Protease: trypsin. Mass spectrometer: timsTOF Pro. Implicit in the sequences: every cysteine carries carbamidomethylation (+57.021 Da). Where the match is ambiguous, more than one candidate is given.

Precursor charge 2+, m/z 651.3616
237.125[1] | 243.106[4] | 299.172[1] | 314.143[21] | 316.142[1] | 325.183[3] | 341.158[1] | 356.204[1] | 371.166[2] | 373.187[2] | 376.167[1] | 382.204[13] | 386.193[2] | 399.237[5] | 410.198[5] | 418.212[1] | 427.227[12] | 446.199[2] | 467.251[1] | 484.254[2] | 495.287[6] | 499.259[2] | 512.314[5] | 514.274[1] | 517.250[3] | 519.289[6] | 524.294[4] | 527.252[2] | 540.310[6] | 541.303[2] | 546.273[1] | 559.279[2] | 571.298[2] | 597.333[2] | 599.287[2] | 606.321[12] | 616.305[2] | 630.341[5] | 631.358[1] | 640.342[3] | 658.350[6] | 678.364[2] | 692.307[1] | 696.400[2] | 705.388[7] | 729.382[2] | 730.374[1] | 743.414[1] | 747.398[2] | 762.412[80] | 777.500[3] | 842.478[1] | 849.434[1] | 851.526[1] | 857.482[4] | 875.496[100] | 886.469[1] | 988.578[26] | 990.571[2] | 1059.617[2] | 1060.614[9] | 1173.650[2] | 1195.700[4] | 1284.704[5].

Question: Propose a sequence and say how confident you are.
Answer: GANAILGVSMAVAK, probability 99%

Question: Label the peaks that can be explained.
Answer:
ion	m/z
y5	519.289
y6	606.321
y7	705.388
y8	762.412
y9	875.496
y10	988.578
y11	1059.617
y12	1173.650
b3	243.106
b4	314.143
b5	427.227
b6	540.310
b7	597.333
b8	696.400
y9-H2O	857.482
b5-NH3	410.198
a6	512.314
MAVA internal	373.187

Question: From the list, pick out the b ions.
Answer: b3, b4, b5, b6, b7 and b8.

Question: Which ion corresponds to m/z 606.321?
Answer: For m/z 606.321, the assignment is y6: the last 6 residues (SMAVAK), charge 1+.

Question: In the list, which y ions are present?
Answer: y5, y6, y7, y8, y9, y10, y11 and y12.